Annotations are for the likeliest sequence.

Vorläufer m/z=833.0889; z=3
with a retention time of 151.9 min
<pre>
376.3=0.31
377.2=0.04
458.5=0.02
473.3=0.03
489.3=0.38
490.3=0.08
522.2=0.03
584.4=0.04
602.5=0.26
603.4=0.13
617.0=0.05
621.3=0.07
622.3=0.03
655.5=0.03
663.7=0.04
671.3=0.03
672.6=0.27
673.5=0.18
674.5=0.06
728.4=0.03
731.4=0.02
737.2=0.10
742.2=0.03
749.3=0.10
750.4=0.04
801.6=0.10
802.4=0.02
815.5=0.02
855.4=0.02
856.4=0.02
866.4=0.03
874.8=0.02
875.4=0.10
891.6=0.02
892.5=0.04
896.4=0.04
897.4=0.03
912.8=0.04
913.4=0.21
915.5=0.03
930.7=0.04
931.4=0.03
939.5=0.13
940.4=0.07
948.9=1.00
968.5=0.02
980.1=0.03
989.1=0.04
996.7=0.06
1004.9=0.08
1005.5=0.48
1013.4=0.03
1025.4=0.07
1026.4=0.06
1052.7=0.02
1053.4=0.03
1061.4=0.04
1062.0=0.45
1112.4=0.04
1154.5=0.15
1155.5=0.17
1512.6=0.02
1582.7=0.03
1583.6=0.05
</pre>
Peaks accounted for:
mz,ion
376.3,y1
489.3,y2
602.5,y3
673.5,y4
915.5,y6
672.6,y10(2+)
737.2,y11(2+)
875.4,y13(2+)
522.2,b5
621.3,b6
749.3,b7
896.4,b8
1025.4,b9
1154.5,b10
1582.7,b14
912.8,b16(2+)
948.9,b17(2+)
1004.9,b18(2+)
584.4,y3-H2O
655.5,y4-H2O
731.4,b7-H2O
801.6,y5 or y12(2+)
377.2,y1 iso1
490.3,y2 iso1
603.4,y3 iso1
622.3,b6 iso1
674.5,y4 iso1
750.4,b7 iso1
1026.4,b9 iso1
Top hit: TGEAYVQFEEPEMANQALLK[+229.1629] - firm
Chemical formula: C108[13C]4H174N25[15N]O36S; Monoisotopic mass: 2496.2409 Da; Mass error: +1.6 ppm; Matched intensity: 61%; Cleavages seen: 11 of 19; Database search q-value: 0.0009; Species: Homo sapiens

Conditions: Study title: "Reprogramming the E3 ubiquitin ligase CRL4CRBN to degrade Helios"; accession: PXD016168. The sample originates from Homo sapiens. Recorded for this sample: run type: fraction series; strain: Jurkat; material: cells; health: T-cell acute lymphoblastic leukemia cell line; time: 4 hours; tmt channels: vehicle (DMSO) x3, ALV1 1 µM, ALV2 1 µM; fraction: 1. Protease used: trypsin. Setup: Orbitrap Fusion Lumos, CID. Expect fragment mass errors of up to 0.5 m/z.